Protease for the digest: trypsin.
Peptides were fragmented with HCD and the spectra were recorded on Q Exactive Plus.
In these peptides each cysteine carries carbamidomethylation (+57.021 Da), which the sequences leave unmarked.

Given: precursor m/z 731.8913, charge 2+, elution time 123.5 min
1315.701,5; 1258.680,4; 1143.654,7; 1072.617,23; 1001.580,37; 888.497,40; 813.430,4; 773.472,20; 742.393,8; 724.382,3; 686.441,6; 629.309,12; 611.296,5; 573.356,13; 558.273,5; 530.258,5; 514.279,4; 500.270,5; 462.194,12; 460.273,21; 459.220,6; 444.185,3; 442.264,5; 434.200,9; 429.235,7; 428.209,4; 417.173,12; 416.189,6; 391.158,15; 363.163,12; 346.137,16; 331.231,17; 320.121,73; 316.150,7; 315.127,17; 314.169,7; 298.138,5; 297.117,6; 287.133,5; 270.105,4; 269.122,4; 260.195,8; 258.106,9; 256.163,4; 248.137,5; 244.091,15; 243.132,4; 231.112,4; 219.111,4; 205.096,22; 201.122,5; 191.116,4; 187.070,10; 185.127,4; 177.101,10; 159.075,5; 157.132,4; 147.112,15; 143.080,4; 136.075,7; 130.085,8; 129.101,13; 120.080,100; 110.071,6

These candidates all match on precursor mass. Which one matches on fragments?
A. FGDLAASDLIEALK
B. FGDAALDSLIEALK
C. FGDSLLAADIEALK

B, peptide FGDAALDSLIEALK.

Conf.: 0.99
Interpreted peaks: 147.11 = y1 | 260.20 = y2 | 331.23 = y3 | 460.27 = y4 | 573.36 = y5 | 686.44 = y6 | 773.47 = y7 | 888.50 = y8 | 1001.58 = y9 | 1072.62 = y10 | 1143.65 = y11 | 1258.68 = y12 | 1315.70 = y13 | 205.10 = b2 | 320.12 = b3 | 391.16 = b4 | 462.19 = b5 | 129.10 = y1-H2O | 130.09 = y1-NH3 | 442.26 = y4-H2O | 444.19 = b5-H2O | 177.10 = a2 | 363.16 = a4 | 434.20 = a5 | 143.08 = int AA | 157.13 = int AL-CO | 159.08 = int DA-CO | 185.13 = int AL | 187.07 = int DA | 201.12 = int SL | 243.13 = int IE | 244.09 = int GDA | 256.16 = int AAL | 258.11 = int DAA | 298.14 = int LDS-H2O | 314.17 = int IEA | 315.13 = int GDAA | 316.15 = int LDS | 429.24 = int LDSL | 120.08 = imm(F)